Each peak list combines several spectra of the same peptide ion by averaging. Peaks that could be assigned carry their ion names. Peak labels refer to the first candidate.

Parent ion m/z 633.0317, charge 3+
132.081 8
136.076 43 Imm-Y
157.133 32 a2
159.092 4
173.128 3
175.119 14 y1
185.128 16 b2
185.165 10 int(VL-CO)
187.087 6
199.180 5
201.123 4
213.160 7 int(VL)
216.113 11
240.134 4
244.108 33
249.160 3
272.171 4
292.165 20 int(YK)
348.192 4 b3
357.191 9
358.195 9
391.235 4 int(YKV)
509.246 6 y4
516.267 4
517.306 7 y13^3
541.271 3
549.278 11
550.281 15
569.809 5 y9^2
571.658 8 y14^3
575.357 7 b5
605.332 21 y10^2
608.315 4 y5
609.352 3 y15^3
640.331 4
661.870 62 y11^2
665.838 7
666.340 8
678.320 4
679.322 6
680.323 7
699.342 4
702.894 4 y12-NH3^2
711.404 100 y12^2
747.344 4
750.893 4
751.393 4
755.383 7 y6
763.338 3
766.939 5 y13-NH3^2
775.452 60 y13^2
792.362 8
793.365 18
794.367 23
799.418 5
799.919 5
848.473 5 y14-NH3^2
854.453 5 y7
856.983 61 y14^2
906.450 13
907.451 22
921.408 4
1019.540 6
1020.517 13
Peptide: ALYKVLAQRVFVYGNR (99%)
Mods: none; Monoisotopic mass: 1896.0734 Da; Bonds covered: 12 of 15; Protein match: Formyltetrahydrofolate deformylase (purU, P37051); Taxon: Escherichia coli; Stretches of unproven order: Q8-R9, Y13-N15

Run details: The sample derives from Escherichia coli. Fragmentation technique: HCD.